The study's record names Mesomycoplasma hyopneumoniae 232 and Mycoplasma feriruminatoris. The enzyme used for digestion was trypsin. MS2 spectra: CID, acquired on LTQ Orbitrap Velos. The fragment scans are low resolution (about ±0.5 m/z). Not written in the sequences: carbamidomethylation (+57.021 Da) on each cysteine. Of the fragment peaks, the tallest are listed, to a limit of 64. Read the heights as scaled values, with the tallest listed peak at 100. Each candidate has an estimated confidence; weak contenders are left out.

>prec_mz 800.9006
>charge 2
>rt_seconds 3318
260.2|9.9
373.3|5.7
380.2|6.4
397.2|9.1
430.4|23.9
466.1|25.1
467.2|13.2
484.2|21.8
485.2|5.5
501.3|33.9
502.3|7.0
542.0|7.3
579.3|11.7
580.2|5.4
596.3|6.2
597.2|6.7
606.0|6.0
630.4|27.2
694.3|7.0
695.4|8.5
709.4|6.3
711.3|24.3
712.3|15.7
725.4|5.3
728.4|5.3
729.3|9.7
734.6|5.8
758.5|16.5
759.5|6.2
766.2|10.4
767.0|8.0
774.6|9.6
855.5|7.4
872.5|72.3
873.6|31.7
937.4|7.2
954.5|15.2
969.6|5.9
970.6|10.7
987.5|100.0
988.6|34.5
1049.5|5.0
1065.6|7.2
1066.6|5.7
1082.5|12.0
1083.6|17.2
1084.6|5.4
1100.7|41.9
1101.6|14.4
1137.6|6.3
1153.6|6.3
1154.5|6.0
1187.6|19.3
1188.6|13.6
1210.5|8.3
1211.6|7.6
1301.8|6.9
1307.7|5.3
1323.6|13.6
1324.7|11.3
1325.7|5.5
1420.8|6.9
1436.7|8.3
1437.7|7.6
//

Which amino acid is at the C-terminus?
Lysine, symbol K.

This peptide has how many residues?
A total of 15 residues.

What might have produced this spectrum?
  QGNNSLDNQEAGLLK	near certain

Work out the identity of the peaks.
987.5 [y9], 872.5 [y8], 1100.7 [y10], 988.6 [y9 M+1], 501.3 [y5], 873.6 [y8 M+1], 630.4 [y6], 711.3 [b7-H2O], 430.4 [y4], 484.2 [b5-NH3], 1187.6 [y11], 1083.6 [y10-NH3], 758.5 [y7], 1101.6 [y10 M+1], 1188.6 [y11 M+1], 1323.6 [b13-H2O], 1082.5 [b10-H2O], 1324.7 [b13-H2O M+1], 970.6 [y9-NH3], 260.2 [y2], 729.3 [b7], 397.2 [b4-NH3], 1436.7 [b14-H2O], 1210.5 [b12-H2O], 855.5 [y8-NH3], 502.3 [y5 M+1], 1301.8 [y12], 597.2 [b6-NH3], 1153.6 [b11-H2O], 596.3 [b6-H2O], 759.5 [y7 M+1], 969.6 [y9-H2O], 373.3 [y3], 485.2 [b5-NH3 M+1], 1084.6 [y10-NH3 M+1]

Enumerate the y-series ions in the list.
y2, y3, y4, y5, y6, y7, y8, y9, y10, y11 and y12.

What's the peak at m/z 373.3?
Peak at m/z 373.3, assigned y3: the last 3 residues (LLK), charge 1+.

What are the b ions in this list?
b7.